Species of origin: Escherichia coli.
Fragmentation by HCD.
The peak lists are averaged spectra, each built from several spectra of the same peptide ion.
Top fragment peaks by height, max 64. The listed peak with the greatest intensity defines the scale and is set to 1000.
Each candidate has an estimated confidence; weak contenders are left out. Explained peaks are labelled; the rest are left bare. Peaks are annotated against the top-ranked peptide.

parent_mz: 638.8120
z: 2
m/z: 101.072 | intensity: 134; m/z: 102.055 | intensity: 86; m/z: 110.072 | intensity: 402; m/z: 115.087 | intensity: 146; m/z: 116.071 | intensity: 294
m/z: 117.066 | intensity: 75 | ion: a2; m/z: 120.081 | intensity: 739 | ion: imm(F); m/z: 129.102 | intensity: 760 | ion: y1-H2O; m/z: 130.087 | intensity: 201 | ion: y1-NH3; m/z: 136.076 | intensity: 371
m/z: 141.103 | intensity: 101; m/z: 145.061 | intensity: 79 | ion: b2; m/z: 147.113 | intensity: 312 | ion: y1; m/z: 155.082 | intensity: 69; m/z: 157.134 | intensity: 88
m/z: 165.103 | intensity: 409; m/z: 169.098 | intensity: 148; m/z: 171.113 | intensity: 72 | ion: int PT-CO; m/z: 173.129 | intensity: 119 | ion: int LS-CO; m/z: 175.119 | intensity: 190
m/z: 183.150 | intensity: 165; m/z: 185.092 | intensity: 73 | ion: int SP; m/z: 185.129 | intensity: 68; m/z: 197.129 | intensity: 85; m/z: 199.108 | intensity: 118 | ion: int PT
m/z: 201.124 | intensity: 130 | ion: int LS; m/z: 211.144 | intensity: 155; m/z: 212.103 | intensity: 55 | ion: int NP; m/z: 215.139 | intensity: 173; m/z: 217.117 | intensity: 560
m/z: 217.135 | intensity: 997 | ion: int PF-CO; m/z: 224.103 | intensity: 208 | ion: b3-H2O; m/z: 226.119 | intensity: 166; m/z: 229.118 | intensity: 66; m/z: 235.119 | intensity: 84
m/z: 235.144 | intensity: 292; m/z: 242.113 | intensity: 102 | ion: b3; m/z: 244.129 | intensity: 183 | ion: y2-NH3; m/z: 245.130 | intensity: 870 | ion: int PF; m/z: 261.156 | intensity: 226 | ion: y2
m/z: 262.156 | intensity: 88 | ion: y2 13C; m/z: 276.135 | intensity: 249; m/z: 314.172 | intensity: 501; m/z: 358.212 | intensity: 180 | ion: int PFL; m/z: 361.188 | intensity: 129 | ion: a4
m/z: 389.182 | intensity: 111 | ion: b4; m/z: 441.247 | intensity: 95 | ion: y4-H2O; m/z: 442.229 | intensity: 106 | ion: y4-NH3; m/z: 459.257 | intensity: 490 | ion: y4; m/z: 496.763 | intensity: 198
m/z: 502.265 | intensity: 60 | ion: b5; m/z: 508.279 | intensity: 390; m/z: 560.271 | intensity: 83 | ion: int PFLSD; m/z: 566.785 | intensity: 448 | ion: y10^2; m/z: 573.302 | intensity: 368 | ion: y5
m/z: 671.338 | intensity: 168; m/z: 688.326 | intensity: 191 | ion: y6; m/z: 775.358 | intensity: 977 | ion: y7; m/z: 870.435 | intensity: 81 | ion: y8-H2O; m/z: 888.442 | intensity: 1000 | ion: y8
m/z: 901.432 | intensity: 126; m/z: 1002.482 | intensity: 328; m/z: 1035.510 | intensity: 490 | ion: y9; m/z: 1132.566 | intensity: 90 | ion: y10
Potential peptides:
  GSPFLSDNPTNK, probability 99%
Monoisotopic mass: 1275.6095 Da
Matched intensity: 62%
Order not shown by the fragments: G1-S2, P9-T10